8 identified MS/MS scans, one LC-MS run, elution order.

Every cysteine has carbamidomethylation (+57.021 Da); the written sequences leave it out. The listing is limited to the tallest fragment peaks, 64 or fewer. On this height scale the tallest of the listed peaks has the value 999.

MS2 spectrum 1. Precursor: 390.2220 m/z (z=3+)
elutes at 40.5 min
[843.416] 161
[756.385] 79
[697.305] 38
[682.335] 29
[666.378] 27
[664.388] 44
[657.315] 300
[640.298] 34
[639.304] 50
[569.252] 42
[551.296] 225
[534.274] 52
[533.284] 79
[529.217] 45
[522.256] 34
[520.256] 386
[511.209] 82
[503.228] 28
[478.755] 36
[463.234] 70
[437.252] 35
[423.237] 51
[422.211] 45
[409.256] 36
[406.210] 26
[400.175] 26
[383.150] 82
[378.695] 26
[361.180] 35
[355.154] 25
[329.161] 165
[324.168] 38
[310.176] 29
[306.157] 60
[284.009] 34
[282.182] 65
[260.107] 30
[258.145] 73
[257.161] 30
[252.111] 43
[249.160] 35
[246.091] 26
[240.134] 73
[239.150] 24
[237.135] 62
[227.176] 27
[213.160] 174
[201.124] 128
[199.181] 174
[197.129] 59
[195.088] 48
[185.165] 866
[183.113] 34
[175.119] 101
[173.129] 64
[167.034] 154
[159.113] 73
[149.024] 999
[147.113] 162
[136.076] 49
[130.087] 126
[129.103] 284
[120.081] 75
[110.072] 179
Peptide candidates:
1) LVISVHGGMQK	very strong
Organism: Homo sapiens
Observed mass: 1167.644 Da
Peak labels: 110.072 -> immonium H, 129.103 -> y(1)-H2O, 130.087 -> y(1)-NH3, 147.113 -> y(1), 173.129 -> internal-IS-CO, 183.113 -> internal-IS-H2O, 185.165 -> a(2), 195.088 -> internal-HG, 201.124 -> internal-IS, 213.160 -> b(2), 237.135 -> internal-VH, 246.091 -> internal-GGM, 252.111 -> internal-HGG, 257.161 -> y(2)-H2O, 258.145 -> y(2)-NH3, 260.107 -> internal-MQ, 306.157 -> internal-SVH-H2O, 324.168 -> internal-SVH, 329.161 -> y(6) 2+, 378.695 -> y(7) 2+, 383.150 -> internal-HGGM, 406.210 -> y(3), 422.211 -> y(8) 2+, 437.252 -> internal-ISVH, 463.234 -> y(4), 478.755 -> y(9) 2+, 503.228 -> y(5)-NH3, 520.256 -> y(5), 657.315 -> y(6), 756.385 -> y(7), 843.416 -> y(8)

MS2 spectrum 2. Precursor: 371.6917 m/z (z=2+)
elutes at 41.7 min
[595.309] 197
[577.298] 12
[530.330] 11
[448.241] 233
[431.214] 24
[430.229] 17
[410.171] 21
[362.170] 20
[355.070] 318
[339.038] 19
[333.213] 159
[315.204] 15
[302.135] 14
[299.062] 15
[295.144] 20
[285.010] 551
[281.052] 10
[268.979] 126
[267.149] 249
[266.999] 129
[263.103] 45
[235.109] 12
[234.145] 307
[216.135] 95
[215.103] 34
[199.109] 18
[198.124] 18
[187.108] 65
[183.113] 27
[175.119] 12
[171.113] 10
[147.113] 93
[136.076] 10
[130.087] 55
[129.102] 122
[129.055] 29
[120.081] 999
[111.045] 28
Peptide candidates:
1) FFDVSK	very strong
Observed mass: 741.369 Da
Peak labels: 120.081 -> immonium F, 129.102 -> y(1)-H2O, 130.087 -> y(1)-NH3, 147.113 -> y(1), 187.108 -> internal-VS, 215.103 -> internal-DV, 216.135 -> y(2)-H2O, 234.145 -> y(2), 235.109 -> internal-FD-CO, 263.103 -> internal-FD, 267.149 -> a(2), 295.144 -> b(2), 302.135 -> internal-DVS, 315.204 -> y(3)-H2O, 333.213 -> y(3), 362.170 -> internal-FDV, 410.171 -> b(3), 430.229 -> y(4)-H2O, 431.214 -> y(4)-NH3, 448.241 -> y(4), 577.298 -> y(5)-H2O, 595.309 -> y(5)

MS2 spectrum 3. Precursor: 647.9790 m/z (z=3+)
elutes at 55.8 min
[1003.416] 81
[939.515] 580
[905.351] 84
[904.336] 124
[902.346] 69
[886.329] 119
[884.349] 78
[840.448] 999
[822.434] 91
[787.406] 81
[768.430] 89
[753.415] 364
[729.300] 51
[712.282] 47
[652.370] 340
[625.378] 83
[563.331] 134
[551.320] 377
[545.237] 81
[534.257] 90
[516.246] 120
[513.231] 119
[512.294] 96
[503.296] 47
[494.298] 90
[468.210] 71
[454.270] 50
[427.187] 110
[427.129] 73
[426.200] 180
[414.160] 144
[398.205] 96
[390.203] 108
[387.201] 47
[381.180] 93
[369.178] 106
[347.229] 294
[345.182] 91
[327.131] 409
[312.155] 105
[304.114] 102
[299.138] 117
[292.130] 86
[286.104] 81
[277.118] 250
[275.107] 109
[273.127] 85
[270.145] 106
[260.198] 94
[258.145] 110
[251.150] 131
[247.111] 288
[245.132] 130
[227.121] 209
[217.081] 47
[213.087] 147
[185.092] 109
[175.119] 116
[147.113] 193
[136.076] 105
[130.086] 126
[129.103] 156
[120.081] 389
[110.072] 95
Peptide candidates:
1) LCSESPDN(deam)VVSTTGFSIK	strong
2) LCSESPDNVVSTTGFSIK at M+1	very weak
Deamidation and a 13C precursor both add about 1 Da.
Organism: Homo sapiens
Observed mass: 1940.915 Da
Peak labels (top candidate): 120.081 -> immonium F, 129.103 -> y(1)-H2O, 130.086 -> y(1)-NH3, 147.113 -> y(1), 185.092 -> internal-SP, 213.087 -> internal-PD, 217.081 -> internal-SE, 260.198 -> y(2), 286.104 -> internal-SES-H2O, 292.130 -> internal-GFS, 304.114 -> internal-SES, 347.229 -> y(3), 494.298 -> y(4), 551.320 -> y(5), 652.370 -> y(6), 753.415 -> y(7), 822.434 -> y(8)-H2O, 840.448 -> y(8), 886.329 -> b(8)-H2O, 904.336 -> b(8), 939.515 -> y(9)

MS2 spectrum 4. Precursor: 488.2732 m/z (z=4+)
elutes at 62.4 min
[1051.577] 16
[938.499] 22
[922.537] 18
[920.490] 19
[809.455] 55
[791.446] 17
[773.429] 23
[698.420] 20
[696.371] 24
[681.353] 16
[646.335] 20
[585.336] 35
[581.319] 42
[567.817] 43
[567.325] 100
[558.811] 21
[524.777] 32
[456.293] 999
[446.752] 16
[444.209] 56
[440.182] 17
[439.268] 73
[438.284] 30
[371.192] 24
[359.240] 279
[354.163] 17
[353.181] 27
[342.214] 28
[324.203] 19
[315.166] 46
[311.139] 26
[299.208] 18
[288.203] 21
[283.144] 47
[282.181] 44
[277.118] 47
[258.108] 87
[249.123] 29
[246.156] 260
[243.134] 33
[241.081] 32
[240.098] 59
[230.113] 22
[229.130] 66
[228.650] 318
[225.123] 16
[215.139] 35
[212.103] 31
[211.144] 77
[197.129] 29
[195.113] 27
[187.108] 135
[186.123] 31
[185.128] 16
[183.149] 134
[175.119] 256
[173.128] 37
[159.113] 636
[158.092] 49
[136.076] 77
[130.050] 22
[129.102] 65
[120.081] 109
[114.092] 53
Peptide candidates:
1) SVQEIKKYFELEPLAR	very strong
Organism: Homo sapiens
Observed mass: 1949.064 Da
Peak labels: 120.081 -> immonium F, 136.076 -> immonium Y, 158.092 -> y(1)-NH3, 159.113 -> a(2), 175.119 -> y(1), 183.149 -> internal-PL-CO, 185.128 -> internal-LA, 187.108 -> b(2), 211.144 -> internal-PL, 215.139 -> internal-EI-CO, 225.123 -> internal-EI-H2O, 228.650 -> y(4) 2+, 229.130 -> y(2)-NH3, 230.113 -> internal-QE-CO, 240.098 -> internal-QE-H2O, 243.134 -> internal-EI, 246.156 -> y(2), 249.123 -> internal-FE-CO, 258.108 -> internal-QE, 277.118 -> internal-FE, 282.181 -> internal-PLA, 283.144 -> internal-YF-CO, 311.139 -> internal-YF, 315.166 -> b(3), 342.214 -> y(3)-NH3, 353.181 -> internal-QEI-H2O, 359.240 -> y(3), 371.192 -> internal-QEI, 438.284 -> y(4)-H2O, 439.268 -> y(4)-NH3, 440.182 -> internal-YFE, 444.209 -> b(4), 456.293 -> y(4), 567.325 -> y(5)-H2O, 585.336 -> y(5), 698.420 -> y(6), 809.455 -> y(7)-H2O

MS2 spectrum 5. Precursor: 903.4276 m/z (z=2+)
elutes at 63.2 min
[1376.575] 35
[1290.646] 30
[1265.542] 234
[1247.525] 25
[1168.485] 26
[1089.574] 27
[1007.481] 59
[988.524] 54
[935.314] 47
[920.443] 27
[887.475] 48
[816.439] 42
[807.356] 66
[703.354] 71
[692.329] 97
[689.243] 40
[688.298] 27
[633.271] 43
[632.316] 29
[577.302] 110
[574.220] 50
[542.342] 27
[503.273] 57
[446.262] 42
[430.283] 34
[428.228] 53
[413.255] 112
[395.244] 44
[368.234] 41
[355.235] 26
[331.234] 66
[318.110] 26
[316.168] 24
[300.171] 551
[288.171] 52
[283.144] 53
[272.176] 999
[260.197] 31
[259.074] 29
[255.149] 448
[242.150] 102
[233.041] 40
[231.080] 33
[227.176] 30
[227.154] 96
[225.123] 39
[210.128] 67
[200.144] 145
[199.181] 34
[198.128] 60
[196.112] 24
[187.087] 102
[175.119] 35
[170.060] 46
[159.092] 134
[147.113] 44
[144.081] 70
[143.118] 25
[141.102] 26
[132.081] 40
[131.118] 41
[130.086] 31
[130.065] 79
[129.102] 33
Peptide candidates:
1) WILQ(deam)PCSLDDMDALK	very strong
Organism: Homo sapiens
Observed mass: 1804.841 Da
Peak labels: 129.102 -> y(1)-H2O, 130.086 -> y(1)-NH3, 147.113 -> y(1), 159.092 -> immonium W, 199.181 -> internal-IL-CO, 227.176 -> internal-IL, 260.197 -> y(2), 272.176 -> a(2), 300.171 -> b(2), 318.110 -> internal-MDA, 331.234 -> y(3), 395.244 -> b(3)-H2O, 413.255 -> b(3), 446.262 -> y(4), 577.302 -> y(5), 688.298 -> y(12)-H2O 2+, 692.329 -> y(6), 807.356 -> y(7), 920.443 -> y(8), 1007.481 -> y(9), 1247.525 -> y(11)-NH3, 1376.575 -> y(12)-NH3

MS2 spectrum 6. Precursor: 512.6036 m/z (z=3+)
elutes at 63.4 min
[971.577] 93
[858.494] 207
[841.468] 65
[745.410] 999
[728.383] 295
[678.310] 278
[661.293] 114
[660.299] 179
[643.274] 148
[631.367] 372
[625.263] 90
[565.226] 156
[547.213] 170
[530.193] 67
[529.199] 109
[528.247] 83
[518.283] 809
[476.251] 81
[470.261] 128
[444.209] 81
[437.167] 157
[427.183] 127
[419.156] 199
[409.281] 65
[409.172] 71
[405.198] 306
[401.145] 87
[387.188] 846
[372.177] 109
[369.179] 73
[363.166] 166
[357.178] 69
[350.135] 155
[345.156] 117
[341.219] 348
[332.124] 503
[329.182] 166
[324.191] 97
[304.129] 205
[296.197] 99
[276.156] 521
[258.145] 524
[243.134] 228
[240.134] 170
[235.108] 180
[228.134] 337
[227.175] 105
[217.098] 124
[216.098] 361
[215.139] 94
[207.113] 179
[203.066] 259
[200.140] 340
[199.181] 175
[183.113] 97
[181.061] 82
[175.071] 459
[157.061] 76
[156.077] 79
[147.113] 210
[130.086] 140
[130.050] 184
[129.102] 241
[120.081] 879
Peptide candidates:
1) DSFSQLINLLEEK	very strong
Organism: Homo sapiens
Observed mass: 1534.789 Da
Peak labels: 120.081 -> immonium F, 129.102 -> y(1)-H2O, 130.086 -> y(1)-NH3, 147.113 -> y(1), 175.071 -> a(2), 199.181 -> internal-LI-CO, 200.140 -> internal-IN-CO, 203.066 -> b(2), 207.113 -> internal-SF-CO, 215.139 -> internal-LE-CO, 216.098 -> internal-SQ, 217.098 -> internal-SF-H2O, 227.175 -> internal-LI, 228.134 -> internal-IN, 235.108 -> internal-SF, 243.134 -> internal-LE, 258.145 -> y(2)-H2O, 276.156 -> y(2), 329.182 -> internal-SQL, 332.124 -> b(3)-H2O, 341.219 -> internal-LIN, 345.156 -> internal-FSQ-H2O, 350.135 -> b(3), 363.166 -> internal-FSQ, 372.177 -> internal-LEE, 387.188 -> y(3)-H2O, 405.198 -> y(3), 409.172 -> a(4), 419.156 -> b(4)-H2O, 437.167 -> b(4), 470.261 -> internal-NLLE, 476.251 -> internal-FSQL, 518.283 -> y(4), 547.213 -> b(5)-H2O, 565.226 -> b(5), 631.367 -> y(5), 660.299 -> b(6)-H2O, 678.310 -> b(6), 728.383 -> y(6)-NH3, 745.410 -> y(6), 841.468 -> y(7)-NH3, 858.494 -> y(7), 971.577 -> y(8)

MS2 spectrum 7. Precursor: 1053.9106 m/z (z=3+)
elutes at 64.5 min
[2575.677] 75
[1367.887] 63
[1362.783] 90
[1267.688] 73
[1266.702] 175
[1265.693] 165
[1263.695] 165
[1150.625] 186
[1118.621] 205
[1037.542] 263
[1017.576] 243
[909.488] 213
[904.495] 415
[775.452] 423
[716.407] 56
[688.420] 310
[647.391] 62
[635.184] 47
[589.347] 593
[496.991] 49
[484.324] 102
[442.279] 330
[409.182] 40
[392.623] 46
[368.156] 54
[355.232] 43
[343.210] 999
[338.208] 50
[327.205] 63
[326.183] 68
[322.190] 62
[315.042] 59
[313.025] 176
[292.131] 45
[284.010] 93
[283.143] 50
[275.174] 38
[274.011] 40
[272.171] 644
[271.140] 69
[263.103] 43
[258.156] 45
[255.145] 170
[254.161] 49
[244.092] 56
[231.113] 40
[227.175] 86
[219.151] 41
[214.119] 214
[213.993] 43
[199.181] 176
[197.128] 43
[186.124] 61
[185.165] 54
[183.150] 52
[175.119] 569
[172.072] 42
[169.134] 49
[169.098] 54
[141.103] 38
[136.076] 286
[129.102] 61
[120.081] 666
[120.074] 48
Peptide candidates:
1) TRIIYFDQILVNVGNFFTLESVFVAPR at M+1	strong
Organism: Homo sapiens
Observed mass: 3158.710 Da (M+1 peak)
Peak labels: 120.081 -> immonium F, 136.076 -> immonium Y, 141.103 -> internal-AP-CO, 169.098 -> internal-AP, 172.072 -> internal-GN, 175.119 -> y(1), 186.124 -> b(3) 2+, 199.181 -> internal-II-CO, 214.119 -> internal-VN, 227.175 -> internal-II, 244.092 -> internal-DQ, 254.161 -> y(2)-H2O, 255.145 -> y(2)-NH3, 258.156 -> b(2), 263.103 -> internal-FD, 271.140 -> internal-NVG, 272.171 -> y(2), 326.183 -> y(3)-NH3, 327.205 -> internal-LVN, 343.210 -> y(3), 442.279 -> y(4), 484.324 -> b(4), 589.347 -> y(5), 647.391 -> b(5), 688.420 -> y(6), 775.452 -> y(7), 904.495 -> y(8), 909.488 -> b(7), 1017.576 -> y(9), 1037.542 -> b(8), 1118.621 -> y(10), 1150.625 -> b(9), 1263.695 -> b(10), 1265.693 -> y(11), 1266.702 -> y(11) M+1, 1362.783 -> b(11)

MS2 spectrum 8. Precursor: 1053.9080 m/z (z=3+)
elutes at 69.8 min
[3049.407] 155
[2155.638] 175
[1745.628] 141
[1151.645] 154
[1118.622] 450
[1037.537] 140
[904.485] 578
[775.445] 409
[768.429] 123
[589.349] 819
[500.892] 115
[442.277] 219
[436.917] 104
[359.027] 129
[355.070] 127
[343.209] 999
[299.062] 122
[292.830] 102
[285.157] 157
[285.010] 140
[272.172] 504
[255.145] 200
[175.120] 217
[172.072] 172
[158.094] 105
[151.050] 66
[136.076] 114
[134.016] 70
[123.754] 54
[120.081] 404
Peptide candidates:
1) TRIIYFDQILVNVGNFFTLESVFVAPR at M+1	strong
Organism: Homo sapiens
Observed mass: 3158.702 Da (M+1 peak)
Peak labels: 120.081 -> immonium F, 136.076 -> immonium Y, 158.094 -> y(1)-NH3, 172.072 -> internal-GN, 175.120 -> y(1), 255.145 -> y(2)-NH3, 272.172 -> y(2), 343.209 -> y(3), 442.277 -> y(4), 589.349 -> y(5), 775.445 -> y(7), 904.485 -> y(8), 1037.537 -> b(8), 1118.622 -> y(10)

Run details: The sample derives from Homo sapiens. Protease for the digest: trypsin. The experiment used HCD for fragmentation.